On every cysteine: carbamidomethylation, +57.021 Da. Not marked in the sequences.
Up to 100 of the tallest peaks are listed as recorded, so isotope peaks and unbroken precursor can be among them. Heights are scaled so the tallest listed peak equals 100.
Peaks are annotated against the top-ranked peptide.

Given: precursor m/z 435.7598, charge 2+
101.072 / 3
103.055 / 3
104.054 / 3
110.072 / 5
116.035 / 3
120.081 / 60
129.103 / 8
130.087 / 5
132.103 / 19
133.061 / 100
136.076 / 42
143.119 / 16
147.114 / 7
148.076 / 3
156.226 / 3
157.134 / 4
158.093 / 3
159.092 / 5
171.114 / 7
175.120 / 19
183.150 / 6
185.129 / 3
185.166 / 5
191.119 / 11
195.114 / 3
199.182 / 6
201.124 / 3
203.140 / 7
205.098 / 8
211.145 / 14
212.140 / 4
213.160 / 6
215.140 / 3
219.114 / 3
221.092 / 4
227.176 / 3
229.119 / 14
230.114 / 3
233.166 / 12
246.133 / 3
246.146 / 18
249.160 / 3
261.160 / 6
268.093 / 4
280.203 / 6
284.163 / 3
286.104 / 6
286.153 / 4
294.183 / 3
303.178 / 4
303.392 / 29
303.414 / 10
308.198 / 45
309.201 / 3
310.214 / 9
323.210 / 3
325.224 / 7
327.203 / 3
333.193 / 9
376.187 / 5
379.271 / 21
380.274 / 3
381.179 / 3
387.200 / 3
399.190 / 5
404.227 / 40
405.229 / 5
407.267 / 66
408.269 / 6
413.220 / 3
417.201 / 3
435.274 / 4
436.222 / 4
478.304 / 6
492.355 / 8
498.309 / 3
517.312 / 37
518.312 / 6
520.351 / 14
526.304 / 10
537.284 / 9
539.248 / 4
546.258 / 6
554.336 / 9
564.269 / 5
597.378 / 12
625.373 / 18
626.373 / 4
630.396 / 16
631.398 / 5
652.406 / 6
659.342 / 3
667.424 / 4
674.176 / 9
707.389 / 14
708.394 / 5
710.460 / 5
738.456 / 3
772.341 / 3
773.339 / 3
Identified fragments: y1-NH3 116.035, Imm-F 120.081, y1 133.061, a2 191.119, b2 219.114, y2-NH3 229.119, y2 246.146, internal-PPL 308.198, internal-PPL iso1 309.201, internal-PLV 310.214, y3-H2O 327.203, internal-PPLV 407.267, internal-PPLV iso1 408.269, b4 413.220, a5 498.309, internal-PPLVI 520.351, b5 526.304, a6 597.378, b6 625.373, b6 iso1 626.373, y6 652.406, a7 710.460, b7 738.456
Interpretation: FAPPLVIN, 0.95
Monoisotopic mass: 869.5011 Da
Bonds covered: 5 of 7
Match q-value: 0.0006
Organism: Drosophila melanogaster
Cleavage: one end was not made by the enzyme

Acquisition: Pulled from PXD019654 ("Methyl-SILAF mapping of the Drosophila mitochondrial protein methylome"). Sampled organism(s): Drosophila melanogaster. Enzyme used for proteolysis: trypsin. Tandem mass spectra were obtained by HCD.